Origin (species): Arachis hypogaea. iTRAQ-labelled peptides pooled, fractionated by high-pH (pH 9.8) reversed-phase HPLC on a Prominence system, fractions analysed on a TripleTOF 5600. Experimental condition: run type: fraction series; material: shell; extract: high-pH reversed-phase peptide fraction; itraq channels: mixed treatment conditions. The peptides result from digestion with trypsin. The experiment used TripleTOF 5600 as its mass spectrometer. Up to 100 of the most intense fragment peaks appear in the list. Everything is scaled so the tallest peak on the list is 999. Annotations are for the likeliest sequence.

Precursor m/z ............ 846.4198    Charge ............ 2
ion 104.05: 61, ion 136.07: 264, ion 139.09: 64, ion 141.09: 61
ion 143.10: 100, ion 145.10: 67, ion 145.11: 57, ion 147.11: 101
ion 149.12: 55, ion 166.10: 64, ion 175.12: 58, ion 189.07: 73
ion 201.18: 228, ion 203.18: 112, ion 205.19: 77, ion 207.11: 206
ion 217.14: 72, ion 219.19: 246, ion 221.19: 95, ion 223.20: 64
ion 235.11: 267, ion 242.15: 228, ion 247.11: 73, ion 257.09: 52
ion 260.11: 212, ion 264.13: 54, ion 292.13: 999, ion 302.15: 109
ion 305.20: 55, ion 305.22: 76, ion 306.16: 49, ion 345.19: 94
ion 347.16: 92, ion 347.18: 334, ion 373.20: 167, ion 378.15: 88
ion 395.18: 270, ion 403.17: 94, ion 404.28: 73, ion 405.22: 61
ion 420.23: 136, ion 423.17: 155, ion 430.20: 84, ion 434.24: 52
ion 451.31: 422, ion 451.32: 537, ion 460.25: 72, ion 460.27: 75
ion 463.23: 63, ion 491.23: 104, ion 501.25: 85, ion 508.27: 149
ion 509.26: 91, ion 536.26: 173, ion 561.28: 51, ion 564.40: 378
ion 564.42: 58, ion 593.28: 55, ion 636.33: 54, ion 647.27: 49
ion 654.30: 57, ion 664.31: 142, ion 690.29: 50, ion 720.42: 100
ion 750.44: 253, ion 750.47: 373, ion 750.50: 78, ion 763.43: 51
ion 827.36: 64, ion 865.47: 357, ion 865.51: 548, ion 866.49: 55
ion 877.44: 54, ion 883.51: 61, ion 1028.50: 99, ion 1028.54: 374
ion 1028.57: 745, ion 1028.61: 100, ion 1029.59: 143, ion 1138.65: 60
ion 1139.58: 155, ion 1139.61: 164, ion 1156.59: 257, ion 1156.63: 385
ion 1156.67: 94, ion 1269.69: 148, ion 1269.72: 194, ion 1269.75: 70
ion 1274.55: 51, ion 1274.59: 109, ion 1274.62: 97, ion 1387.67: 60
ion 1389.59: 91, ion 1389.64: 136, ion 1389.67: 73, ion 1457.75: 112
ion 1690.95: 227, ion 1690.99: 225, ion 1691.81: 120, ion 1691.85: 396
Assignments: y_1 +K[iTRAQ8plex] = 451.32; y_2 +L = 564.40; y_4 +GE = 750.47; y_5 +D = 865.51; y_6 +Y = 1028.54; y_7 +Q = 1156.63; y_8 +L = 1269.69; y_10 +GM = 1457.75; b_2 +YA = 235.11; b_3 +G = 292.13; b_4 +M = 423.17; b_5 +L = 536.26; b_6 +Q = 664.31; b_7 +Y = 827.36; y_7-NH3 = 1139.58; b_6-NH3 = 647.27; a_2 = 207.11; a_3 = 264.13; precursor = 1691.85; int(GML) = 302.15; immonium M = 104.05; immonium Y = 136.07
Possible sequences:
1) YAGMLQYDGELK[iTRAQ8plex] | 0.99
Elemental formula: C69[13C]7H118N17[15N]O23S
Error: -17.3 ppm
Intensity explained: 39%
Measured neutral mass: 1690.825 Da